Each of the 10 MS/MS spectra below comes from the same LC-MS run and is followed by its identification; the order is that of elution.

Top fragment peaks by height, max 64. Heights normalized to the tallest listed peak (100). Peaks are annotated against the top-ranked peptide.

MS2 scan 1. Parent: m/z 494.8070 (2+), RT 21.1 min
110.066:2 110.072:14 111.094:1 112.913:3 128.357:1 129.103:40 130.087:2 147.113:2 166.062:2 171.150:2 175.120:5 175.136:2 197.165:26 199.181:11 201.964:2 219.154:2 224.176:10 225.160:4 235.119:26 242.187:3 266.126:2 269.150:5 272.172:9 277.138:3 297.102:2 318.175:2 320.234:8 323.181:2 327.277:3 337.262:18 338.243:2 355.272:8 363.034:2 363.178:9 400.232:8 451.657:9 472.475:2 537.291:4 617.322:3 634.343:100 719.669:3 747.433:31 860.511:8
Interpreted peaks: 110.072 imm(H); 175.120 y1; 224.176 b2-18; 225.160 b2-17; 235.119 int. PH; 242.187 b2; 266.126 int. HQ; 269.150 y4^2; 272.172 y2; 327.277 a3; 337.262 b3-18; 338.243 b3-17; 355.272 b3; 363.178 int. PHQ; 400.232 y3; 537.291 y4; 617.322 y5-17; 634.343 y5; 747.433 y6; 860.511 y7
Leading candidate: KLLPHQPR
Match confidence: almost certain
Modifications: none | Monoisotopic mass: 987.5978 Da | Observed mass: 987.599 Da

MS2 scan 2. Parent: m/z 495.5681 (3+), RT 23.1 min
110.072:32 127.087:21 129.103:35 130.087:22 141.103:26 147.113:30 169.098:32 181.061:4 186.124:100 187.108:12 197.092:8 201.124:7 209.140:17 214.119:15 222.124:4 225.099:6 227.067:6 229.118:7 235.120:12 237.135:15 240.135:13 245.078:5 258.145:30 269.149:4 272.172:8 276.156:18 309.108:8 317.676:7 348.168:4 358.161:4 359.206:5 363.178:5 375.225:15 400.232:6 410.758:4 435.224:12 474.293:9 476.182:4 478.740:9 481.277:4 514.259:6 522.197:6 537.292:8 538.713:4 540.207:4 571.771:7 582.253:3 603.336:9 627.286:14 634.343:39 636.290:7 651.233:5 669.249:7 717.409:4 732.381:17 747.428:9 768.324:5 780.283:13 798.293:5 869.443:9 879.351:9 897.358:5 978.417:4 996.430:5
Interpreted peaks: 110.072 imm(H); 129.103 y1-18; 130.087 y1-17; 147.113 y1; 186.124 a2; 197.092 b2-17; 201.124 int. VE-28; 214.119 b2; 225.099 int. SH; 227.067 int. ED-18; 229.118 int. VE; 245.078 int. ED; 258.145 y2-18; 276.156 y2; 358.161 int. EEV; 375.225 y3; 435.224 y7^2; 474.293 y4; 478.740 y8^2; 514.259 y9^2; 571.771 y10^2; 603.336 y5; 627.286 y11-18^2; 636.290 y11^2; 732.381 y6; 869.443 y7
Leading candidate: NVEDASHEEVVEK
Match confidence: almost certain
Modifications: none | Monoisotopic mass: 1483.6791 Da | Observed mass: 1483.682 Da

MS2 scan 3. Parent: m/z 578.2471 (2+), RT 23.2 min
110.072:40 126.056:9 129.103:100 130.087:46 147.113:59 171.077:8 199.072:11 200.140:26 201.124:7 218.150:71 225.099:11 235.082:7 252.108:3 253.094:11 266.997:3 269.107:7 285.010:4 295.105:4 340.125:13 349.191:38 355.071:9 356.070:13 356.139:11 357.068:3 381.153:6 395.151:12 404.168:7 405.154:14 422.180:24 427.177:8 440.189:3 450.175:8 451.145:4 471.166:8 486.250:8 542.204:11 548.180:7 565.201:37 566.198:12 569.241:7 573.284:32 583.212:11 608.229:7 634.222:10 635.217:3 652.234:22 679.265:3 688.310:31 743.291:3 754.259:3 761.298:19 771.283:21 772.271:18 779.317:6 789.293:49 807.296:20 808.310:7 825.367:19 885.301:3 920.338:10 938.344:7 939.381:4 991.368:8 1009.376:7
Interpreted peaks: 110.072 imm(H); 129.103 y1-18; 130.087 y1-17; 147.113 y1; 199.072 b2-18; 200.140 y2-18; 201.124 y2-17; 218.150 y2; 225.099 int. SH; 252.108 int. NH; 253.094 int. HD; 269.107 int. HM; 340.125 int. HDS; 349.191 y3; 356.139 int. SHM; 395.151 b7-18^2; 427.177 int. SHMA; 450.175 b4-18; 471.166 int. DSHM; 486.250 y4; 565.201 b5-18; 569.241 precursor-18^2; 573.284 y5; 583.212 b5; 652.234 b6-18; 688.310 y6; 789.293 b7-18; 807.296 b7; 825.367 y7; 920.338 b8-18; 938.344 b8; 991.368 b9-18; 1009.376 b9
Leading candidate: ESNHDSHMAK
Match confidence: almost certain
Modifications: none | Monoisotopic mass: 1154.4775 Da | Observed mass: 1154.480 Da

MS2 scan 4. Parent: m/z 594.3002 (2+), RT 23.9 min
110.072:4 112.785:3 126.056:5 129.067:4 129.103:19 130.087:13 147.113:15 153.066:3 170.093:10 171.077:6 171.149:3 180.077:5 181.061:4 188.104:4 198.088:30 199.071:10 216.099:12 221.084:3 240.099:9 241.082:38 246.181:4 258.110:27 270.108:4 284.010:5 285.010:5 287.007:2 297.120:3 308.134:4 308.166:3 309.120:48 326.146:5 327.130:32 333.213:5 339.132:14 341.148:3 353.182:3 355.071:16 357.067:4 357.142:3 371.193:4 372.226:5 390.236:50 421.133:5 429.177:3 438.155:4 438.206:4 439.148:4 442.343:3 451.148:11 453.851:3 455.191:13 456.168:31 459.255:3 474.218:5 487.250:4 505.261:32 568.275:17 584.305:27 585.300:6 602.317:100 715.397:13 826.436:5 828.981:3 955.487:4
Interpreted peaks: 129.103 y1-18; 130.087 y1-17; 147.113 y1; 188.104 a2; 198.088 b2-18; 199.071 b2-17; 216.099 b2; 240.099 int. QE-18; 246.181 y2; 258.110 int. QE; 270.108 int. PN(+0.98)G; 326.146 b3-18; 327.130 b3-17; 333.213 y3; 353.182 int. QEL-18; 357.142 int. PN(+0.98)GS; 371.193 int. QEL; 372.226 y4-18; 390.236 y4; 455.191 b4-18; 456.168 b4-17; 487.250 y5-18; 505.261 y5; 568.275 b5-18; 584.305 y6-18; 585.300 precursor-18^2; 602.317 y6; 715.397 y7; 826.436 y8-18
Leading candidate: QSQELPN(+0.98)GSVK
Match confidence: almost certain
Modifications: deamidation on N7 | Monoisotopic mass: 1186.5830 Da | Observed mass: 1186.586 Da

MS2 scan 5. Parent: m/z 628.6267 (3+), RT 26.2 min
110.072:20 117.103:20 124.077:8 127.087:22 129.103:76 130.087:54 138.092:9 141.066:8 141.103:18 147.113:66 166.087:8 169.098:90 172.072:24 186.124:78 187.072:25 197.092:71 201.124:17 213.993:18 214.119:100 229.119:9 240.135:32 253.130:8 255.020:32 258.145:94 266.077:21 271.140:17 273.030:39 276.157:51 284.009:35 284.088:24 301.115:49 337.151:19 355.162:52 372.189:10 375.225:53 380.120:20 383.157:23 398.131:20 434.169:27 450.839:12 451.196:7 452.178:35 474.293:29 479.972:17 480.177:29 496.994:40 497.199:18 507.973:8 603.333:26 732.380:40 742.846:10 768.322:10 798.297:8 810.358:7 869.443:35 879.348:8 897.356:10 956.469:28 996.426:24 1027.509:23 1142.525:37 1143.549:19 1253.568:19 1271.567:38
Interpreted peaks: 110.072 imm(H); 129.103 y1-18; 130.087 y1-17; 147.113 y1; 172.072 int. NG; 186.124 a2; 187.072 int. GE; 197.092 b2-17; 201.124 int. VE-28; 214.119 b2; 229.119 int. VE; 253.130 b3-18; 258.145 y2-18; 271.140 b3; 276.157 y2; 301.115 int. NGE; 375.225 y3; 383.157 b4-17; 474.293 y4; 497.199 b5-17; 603.333 y5; 732.380 y6; 742.846 y13^2; 869.443 y7; 956.469 y8; 1027.509 y9; 1142.525 y10; 1253.568 y11-18; 1271.567 y11
Leading candidate: VNGENVEDASHEEVVEK
Match confidence: almost certain
Modifications: none | Monoisotopic mass: 1882.8545 Da | Observed mass: 1882.858 Da

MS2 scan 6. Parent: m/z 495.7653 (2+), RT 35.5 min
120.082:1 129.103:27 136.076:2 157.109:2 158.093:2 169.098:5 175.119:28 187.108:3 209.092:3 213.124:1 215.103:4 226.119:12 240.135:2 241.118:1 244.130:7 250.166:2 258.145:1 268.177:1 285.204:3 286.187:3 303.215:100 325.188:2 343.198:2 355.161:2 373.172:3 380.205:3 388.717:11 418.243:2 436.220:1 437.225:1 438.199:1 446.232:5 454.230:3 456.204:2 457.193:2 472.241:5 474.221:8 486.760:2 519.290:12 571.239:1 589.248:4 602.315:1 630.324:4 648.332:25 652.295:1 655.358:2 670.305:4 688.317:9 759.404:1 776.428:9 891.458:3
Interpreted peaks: 157.109 y1-18; 158.093 y1-17; 175.119 y1; 187.108 a2; 215.103 b2; 240.135 int. KE-18; 244.130 int. DK; 258.145 int. KE; 285.204 y2-18; 286.187 y2-17; 303.215 y2; 325.188 b3-18; 343.198 b3; 355.161 int. DKE-18; 373.172 int. DKE; 380.205 y6-17^2; 388.717 y6^2; 418.243 y3; 437.225 y7-18^2; 446.232 y7^2; 454.230 b4-18; 472.241 b4; 474.221 int. DKET; 486.760 precursor-18^2; 519.290 y4; 630.324 y5-18; 648.332 y5; 670.305 b6-18; 688.317 b6; 759.404 y6-17; 776.428 y6; 891.458 y7
Leading candidate: VDKETDKR
Match confidence: almost certain
Modifications: none | Monoisotopic mass: 989.5142 Da | Observed mass: 989.516 Da

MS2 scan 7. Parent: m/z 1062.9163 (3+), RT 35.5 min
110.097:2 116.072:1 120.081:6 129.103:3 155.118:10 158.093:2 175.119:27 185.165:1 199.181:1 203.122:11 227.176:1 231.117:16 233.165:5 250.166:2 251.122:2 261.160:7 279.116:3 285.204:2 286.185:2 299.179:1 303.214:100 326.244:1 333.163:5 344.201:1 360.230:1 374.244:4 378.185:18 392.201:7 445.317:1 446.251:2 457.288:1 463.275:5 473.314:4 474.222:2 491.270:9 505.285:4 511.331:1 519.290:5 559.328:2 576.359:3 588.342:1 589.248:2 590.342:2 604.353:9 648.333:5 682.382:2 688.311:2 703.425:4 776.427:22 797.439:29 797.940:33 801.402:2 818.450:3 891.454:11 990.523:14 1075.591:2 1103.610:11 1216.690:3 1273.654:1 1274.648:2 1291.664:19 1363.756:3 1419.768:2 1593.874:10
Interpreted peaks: 120.081 imm(F); 158.093 y1-17; 175.119 y1; 199.181 int. LL-28; 203.122 int. VM-28; 227.176 int. LL; 231.117 int. VM; 233.165 int. FL-28; 251.122 int. MF-28; 261.160 int. FL; 279.116 int. MF; 285.204 y2-18; 286.185 y2-17; 303.214 y2; 326.244 int. LLV; 374.244 int. FLL; 378.185 int. VMF; 392.201 int. MFL; 473.314 int. FLLV; 474.222 int. DKET; 491.270 int. VMFL; 505.285 int. MFLL; 519.290 y4; 648.333 y5; 682.382 y11^2; 776.427 y6; 797.439 b14^2; 797.940 b14^2 iso1; 891.454 y7; 990.523 y8; 1103.610 y9; 1216.690 y10; 1363.756 y11; 1419.768 b13-18; 1593.874 b14
Leading candidate: HEEVVEKVKKSGSRVMFLLVDKETDKR
Match confidence: highly likely
Modifications: none | Monoisotopic mass: 3185.7231 Da | Observed mass: 3185.727 Da

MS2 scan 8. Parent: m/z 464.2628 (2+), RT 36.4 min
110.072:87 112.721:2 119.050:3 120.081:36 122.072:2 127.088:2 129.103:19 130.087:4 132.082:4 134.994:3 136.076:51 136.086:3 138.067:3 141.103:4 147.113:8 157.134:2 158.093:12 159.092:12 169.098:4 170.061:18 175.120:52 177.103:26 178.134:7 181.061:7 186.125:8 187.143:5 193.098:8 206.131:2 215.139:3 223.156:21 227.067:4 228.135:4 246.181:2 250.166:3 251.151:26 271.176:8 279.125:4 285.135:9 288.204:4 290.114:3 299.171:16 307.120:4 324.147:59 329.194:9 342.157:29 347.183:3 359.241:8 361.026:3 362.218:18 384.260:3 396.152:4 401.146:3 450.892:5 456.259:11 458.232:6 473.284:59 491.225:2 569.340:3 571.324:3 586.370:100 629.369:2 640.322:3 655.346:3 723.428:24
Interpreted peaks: 110.072 imm(H); 120.081 imm(F); 158.093 y1-17; 175.120 y1; 177.103 a2; 223.156 int. HL-28; 228.135 int. LN; 251.151 int. HL; 271.176 y2-17; 285.135 int. FH; 288.204 y2; 299.171 int. LNA; 324.147 b3-18; 342.157 b3; 359.241 y3; 362.218 y6^2; 456.259 y4-17; 473.284 y4; 569.340 y5-17; 586.370 y5; 640.322 b6; 723.428 y6
Leading candidate: GFHLNAIR
Match confidence: almost certain
Modifications: none | Monoisotopic mass: 926.5086 Da | Observed mass: 926.511 Da

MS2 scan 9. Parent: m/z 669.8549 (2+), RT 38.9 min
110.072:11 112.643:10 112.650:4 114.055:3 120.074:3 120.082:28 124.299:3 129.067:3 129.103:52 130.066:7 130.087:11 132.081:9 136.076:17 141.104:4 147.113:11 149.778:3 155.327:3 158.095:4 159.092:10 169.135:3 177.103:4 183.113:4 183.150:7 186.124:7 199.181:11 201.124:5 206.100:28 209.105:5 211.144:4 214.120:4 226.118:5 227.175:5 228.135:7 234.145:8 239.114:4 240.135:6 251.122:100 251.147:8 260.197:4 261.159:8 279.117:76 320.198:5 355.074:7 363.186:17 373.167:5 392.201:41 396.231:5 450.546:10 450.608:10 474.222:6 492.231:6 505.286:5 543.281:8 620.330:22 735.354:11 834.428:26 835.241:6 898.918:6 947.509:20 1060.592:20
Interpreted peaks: 120.082 imm(F); 129.103 y1-18; 130.087 y1-17; 147.113 y1; 199.181 int. LL-28; 227.175 int. LL; 251.122 a2; 261.159 int. FL; 279.117 b2; 363.186 y3; 392.201 b3; 474.222 y4-18; 492.231 y4; 505.286 b4; 620.330 y5; 735.354 y6; 834.428 y7; 947.509 y8; 1060.592 y9
Leading candidate: MFLLVDKETDK
Match confidence: almost certain
Modifications: none | Monoisotopic mass: 1337.6901 Da | Observed mass: 1337.695 Da

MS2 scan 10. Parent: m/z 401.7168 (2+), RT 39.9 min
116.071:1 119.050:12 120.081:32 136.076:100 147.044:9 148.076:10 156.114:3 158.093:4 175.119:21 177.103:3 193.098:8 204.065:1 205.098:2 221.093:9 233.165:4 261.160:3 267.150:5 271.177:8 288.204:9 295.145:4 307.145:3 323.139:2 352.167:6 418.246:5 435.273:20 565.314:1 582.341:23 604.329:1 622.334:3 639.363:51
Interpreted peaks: 120.081 imm(F); 136.076 imm(Y); 158.093 y1-17; 175.119 y1; 177.103 int. GF-28; 193.098 a2; 205.098 int. GF; 221.093 b2; 233.165 int. FL-28; 261.160 int. FL; 267.150 int. FF-28; 271.177 y2-17; 288.204 y2; 295.145 int. FF; 352.167 int. GFF; 418.246 y3-17; 435.273 y3; 565.314 y4-17; 582.341 y4; 622.334 y5-17; 639.363 y5
Leading candidate: YGFFLR
Match confidence: almost certain
Modifications: none | Monoisotopic mass: 801.4174 Da | Observed mass: 801.419 Da

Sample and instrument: The specimen is from Homo sapiens. Fragmentation was done with HCD.